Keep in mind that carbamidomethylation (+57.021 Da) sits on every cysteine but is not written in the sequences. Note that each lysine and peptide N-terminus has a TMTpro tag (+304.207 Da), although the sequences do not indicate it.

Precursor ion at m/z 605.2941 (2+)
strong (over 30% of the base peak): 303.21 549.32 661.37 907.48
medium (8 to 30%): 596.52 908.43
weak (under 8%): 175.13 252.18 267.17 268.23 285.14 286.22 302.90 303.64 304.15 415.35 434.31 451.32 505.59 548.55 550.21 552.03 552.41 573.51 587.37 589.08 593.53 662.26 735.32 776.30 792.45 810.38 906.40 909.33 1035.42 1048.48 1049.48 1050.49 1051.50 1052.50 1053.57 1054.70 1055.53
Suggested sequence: EDWGDQR, 0.99
Formula: C45[13C]7H77N13[15N]2O18; Error: -0.8 ppm; Matched intensity: 82%; Bond coverage: 5 of 6; Protein: C-type mannose receptor 2 (MRC2, Q9UBG0); Organism: Homo sapiens
Peak labels: y1 at 175.13, y2-H2O at 285.14, y2-NH3 at 286.22, y2 at 303.21, b1 at 434.31, b2 at 549.32, b2 iso1 at 550.21, p-H2O(2+) at 596.52, y5 at 661.37, y5 iso1 at 662.26, y6 at 776.30, b4 at 792.45, b5 at 907.48, b5 iso1 at 908.43, b6 at 1035.42

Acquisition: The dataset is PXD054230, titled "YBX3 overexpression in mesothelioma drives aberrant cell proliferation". The biological source of the sample is Homo sapiens. The sample: material: cultured cells; extract: OOPS interface (RNA-bound proteins); mixed conditions: mesothelioma patient-derived cell lines 7T, 8T, 13T and healthy primary control cells. Enzymatic digestion was performed using trypsin. Data were collected with CID fragmentation on Orbitrap Fusion Lumos. Expect fragment mass errors of up to 0.5 m/z.